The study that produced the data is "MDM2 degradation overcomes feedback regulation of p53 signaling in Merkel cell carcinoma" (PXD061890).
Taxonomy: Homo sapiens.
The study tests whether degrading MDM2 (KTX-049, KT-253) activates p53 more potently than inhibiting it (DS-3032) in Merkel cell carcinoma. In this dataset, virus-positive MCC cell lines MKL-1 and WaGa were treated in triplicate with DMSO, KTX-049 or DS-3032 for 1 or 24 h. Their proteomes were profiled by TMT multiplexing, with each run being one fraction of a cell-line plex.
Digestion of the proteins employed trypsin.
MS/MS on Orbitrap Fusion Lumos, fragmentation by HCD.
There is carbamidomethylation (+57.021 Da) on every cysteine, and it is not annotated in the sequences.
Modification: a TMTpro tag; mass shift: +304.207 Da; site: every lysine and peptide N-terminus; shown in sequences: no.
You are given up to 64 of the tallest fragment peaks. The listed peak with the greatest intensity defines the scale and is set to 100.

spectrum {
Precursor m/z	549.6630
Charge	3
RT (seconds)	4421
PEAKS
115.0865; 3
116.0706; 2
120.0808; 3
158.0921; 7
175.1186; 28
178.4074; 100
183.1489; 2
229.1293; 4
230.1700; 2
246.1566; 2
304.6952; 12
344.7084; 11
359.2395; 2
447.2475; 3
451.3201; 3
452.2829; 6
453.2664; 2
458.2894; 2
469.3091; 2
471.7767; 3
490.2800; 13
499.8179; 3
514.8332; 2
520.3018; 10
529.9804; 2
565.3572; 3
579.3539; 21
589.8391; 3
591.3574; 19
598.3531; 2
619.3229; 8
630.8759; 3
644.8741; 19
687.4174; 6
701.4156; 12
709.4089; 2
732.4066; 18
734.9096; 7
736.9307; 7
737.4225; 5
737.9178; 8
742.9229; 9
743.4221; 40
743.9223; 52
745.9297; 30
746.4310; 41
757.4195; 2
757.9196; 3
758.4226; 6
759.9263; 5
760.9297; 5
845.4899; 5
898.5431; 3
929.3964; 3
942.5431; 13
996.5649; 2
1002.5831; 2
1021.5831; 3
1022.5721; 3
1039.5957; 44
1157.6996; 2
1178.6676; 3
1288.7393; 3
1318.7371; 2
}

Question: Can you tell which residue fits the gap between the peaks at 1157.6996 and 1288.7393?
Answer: Difference 131.0397, in line with methionine (M) (residue mass 131.0405).

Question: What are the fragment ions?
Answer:
| m/z | ion |
|---|---|
| 175.1186 | y1 |
| 246.1566 | y2 |
| 359.2395 | y3 |
| 490.2800 | y4 |
| 619.3229 | y5 |
| 732.4066 | y6 |
| 845.4899 | y7 |
| 942.5431 | y8 |
| 471.7767 | y8++ |
| 1039.5957 | y9 |
| 520.3018 | y9++ |
| 598.3531 | y10++ |
| 452.2829 | b1 |
| 304.6952 | b2++ |
| 458.2894 | b5++ |
| 514.8332 | b6++ |
| 1157.6996 | b7 |
| 579.3539 | b7++ |
| 1288.7393 | b8 |
| 644.8741 | b8++ |
| 701.4156 | b9++ |
| 736.9307 | b10++ |
| 158.0921 | y1-NH3 |
| 229.1293 | y2-NH3 |
| 1021.5831 | y9-H2O |
| 1022.5721 | y9-NH3 |
| 1178.6676 | y10-NH3 |
| 589.8391 | y10-NH3++ |
| 591.3574 | b2-NH3 |
| 344.7084 | b3-NH3++ |
| 898.5431 | b5-NH3 |
| 120.0808 | imm(F) |

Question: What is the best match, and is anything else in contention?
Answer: FRPPLLEMLAR
ID confidence: 99%
Other contenders: none found

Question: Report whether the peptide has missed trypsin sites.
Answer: None present.